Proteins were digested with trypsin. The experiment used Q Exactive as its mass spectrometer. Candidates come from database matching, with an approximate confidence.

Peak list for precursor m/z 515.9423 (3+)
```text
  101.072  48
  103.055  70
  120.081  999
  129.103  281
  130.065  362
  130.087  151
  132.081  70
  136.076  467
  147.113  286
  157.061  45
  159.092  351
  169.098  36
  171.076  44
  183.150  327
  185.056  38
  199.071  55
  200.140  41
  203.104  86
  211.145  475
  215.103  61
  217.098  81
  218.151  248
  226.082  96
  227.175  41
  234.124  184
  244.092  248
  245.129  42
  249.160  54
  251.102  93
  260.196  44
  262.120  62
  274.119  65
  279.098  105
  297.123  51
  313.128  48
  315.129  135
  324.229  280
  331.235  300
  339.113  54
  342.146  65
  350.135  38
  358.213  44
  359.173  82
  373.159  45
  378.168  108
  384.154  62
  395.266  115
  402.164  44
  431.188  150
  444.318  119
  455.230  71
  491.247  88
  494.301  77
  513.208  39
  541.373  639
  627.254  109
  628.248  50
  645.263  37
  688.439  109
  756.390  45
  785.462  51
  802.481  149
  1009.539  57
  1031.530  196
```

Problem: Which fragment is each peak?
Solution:
* 120.081 = Imm-F
* 541.373 = y(5)
* 211.145 = PL internal
* 159.092 = Imm-W
* 183.150 = PL-28 internal
* 331.235 = y(3)
* 147.113 = y(1)
* 129.103 = y(1)-18
* 324.229 = PLL internal
* 244.092 = b(2)
* 218.151 = y(2)
* 234.124 = NF-28 internal
* 130.087 = y(1)-17
* 802.481 = y(7)
* 315.129 = b(3)
* 444.318 = y(4)
* 395.266 = PLLA internal
* 627.254 = b(6)-18
* 688.439 = y(6)
* 226.082 = b(2)-18
* 359.173 = NFP internal
* 274.119 = SW internal
* 262.120 = NF internal
* 384.154 = b(4)-18
* 297.123 = b(3)-18
* 785.462 = y(7)-17
* 358.213 = FPL internal
* 402.164 = b(4)
* 245.129 = FP internal
* 200.140 = y(2)-18
* 227.175 = LL internal
* 645.263 = b(6)

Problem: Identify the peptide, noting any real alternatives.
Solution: NEASWGVNFPLLAK (0.99)

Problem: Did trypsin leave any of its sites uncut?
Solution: No, none.